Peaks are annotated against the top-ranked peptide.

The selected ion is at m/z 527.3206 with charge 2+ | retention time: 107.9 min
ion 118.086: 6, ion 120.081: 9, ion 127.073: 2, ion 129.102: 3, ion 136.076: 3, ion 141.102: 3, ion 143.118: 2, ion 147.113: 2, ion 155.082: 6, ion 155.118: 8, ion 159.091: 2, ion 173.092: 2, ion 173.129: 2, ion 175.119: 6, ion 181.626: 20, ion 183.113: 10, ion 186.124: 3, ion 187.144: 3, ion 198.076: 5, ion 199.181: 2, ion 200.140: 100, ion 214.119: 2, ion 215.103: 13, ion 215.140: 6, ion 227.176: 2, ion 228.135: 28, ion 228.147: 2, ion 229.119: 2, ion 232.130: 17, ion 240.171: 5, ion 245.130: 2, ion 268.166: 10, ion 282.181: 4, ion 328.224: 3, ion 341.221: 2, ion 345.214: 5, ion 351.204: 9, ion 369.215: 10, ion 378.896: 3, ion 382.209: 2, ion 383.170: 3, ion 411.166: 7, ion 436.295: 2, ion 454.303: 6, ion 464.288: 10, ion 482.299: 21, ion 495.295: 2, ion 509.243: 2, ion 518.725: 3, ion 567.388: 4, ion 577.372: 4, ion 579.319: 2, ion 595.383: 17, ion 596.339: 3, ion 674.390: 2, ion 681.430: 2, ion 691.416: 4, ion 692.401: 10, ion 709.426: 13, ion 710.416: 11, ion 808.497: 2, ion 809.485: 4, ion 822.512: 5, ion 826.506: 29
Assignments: 118.086 is y1; 232.130 is y2; 345.214 is y3; 826.506 is y8; 228.135 is b2; 382.209 is b4; 495.295 is b5; 596.339 is b6; 709.426 is b7; 822.512 is b8; 214.119 is y2-H2O; 215.103 is y2-NH3; 808.497 is y8-H2O; 809.485 is y8-NH3; 579.319 is b6-NH3; 691.416 is b7-H2O; 692.401 is b7-NH3; 200.140 is a2; 681.430 is a7; 155.082 is internal PG; 187.144 is internal IT-CO; 199.181 is internal LL-CO; 215.140 is internal IT; 227.176 is internal LL; 268.166 is internal IPG; 328.224 is internal ITL; 341.221 is internal LLN; 369.215 is internal PGIT; 482.299 is internal PGITL; 595.383 is internal PGITLL
Ranking: {"NIPGITLLNV": "secure, 99%"}
Modified residues: none
Elemental formula: C48H84N12O14
Calculated mass: 1052.6230 Da
Precursor mass error: +3.5 ppm
Cleavages seen: 7 of 9
Observed mass: 1052.627 Da
Termini: one end was not made by the enzyme

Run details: Organism(s): Cricetulus griseus. Conditions of this sample: strain: CHO-K1GS (non-antibody producing); material: cell pellet; medium: CD FortiCHO with 4 mM L-glutamine; treatment: cycloheximide before harvest; dose: 100 µg/ml for 5 min; time: 96 h (exponential phase). The digesting enzyme was trypsin. Precursors were fragmented using HCD; instrument: Orbitrap Eclipse.